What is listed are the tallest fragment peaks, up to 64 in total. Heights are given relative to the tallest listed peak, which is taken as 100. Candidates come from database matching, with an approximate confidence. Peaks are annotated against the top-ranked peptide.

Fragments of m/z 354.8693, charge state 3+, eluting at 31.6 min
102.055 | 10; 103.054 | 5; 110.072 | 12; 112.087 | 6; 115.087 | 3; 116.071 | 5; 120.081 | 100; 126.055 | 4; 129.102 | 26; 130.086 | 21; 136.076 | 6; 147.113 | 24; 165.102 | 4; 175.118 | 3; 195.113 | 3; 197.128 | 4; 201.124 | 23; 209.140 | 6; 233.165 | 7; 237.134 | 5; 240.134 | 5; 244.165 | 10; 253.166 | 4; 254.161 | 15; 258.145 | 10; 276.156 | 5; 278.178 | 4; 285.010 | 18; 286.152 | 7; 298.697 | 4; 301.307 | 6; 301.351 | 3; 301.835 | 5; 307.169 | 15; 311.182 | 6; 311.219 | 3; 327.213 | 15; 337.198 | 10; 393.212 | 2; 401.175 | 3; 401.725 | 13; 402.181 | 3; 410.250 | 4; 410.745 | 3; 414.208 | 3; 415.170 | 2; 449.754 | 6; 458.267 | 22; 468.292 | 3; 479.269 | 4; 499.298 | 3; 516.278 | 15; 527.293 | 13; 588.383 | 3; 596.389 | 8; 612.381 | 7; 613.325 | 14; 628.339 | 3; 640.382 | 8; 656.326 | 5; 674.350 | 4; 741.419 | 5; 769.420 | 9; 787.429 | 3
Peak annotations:
y1	147.113
y2	276.156
y6++	401.725
y7++	458.267
y1-H2O	129.102
y1-NH3	130.086
y2-H2O	258.145
y6-NH3++	393.212
y7-NH3++	449.754
a2	233.165
internal REQ	414.208
internal LREQ	527.293
E immonium	102.055
R-NH3 immonium	112.087
F immonium	120.081
Likeliest peptide: FLREQIEK (99%)
Mods: none; Formula: C48H79N13O14; Mass error: -0.8 ppm; Intensity explained: 46%; Bonds covered: 4 of 7; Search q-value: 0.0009; Measured neutral mass: 1061.586 Da; Order taken from the database: R3-I6

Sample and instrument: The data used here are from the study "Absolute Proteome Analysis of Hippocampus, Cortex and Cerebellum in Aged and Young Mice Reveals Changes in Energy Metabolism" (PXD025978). Sample organism: Mus musculus. Recorded for this sample: strain: C57BL/10J; extract: SDS lysate, MED FASP LysC and trypsin digest. Cleavage enzyme: trypsin. Measured on Q Exactive HF (HCD).